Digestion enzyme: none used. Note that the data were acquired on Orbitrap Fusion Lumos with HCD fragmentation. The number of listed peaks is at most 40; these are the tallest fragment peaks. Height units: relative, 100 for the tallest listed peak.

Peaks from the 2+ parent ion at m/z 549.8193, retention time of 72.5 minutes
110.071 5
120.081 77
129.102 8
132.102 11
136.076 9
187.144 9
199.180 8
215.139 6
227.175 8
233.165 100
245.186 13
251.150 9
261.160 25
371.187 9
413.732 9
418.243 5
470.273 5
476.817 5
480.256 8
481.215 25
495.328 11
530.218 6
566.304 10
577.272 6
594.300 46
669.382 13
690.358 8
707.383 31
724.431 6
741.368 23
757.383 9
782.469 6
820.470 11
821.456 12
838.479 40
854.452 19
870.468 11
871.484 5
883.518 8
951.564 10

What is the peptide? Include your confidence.
FLNTQHILL
How sure: 0.99

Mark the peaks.
y1 +L at 132.102; y2 +L at 245.186; y4 +HI at 495.328; y6 +TQ at 724.431; y7 +N at 838.479; y8 +L at 951.564; b2 +FL at 261.160; b6 at 741.368; b6²⁺ at 371.187; b7 +I at 854.452; y2-H2O at 227.175; y7-H2O at 820.470; y7-NH3 at 821.456; a2 at 233.165; internal HI at 251.150; internal TQHI at 480.256; internal NTQH at 481.215; immonium H at 110.071; immonium F at 120.081

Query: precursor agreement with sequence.
The calculated value is m/z 549.8189, and the resulting error is +0.7 ppm.

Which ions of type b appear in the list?
b2, b6 and b7.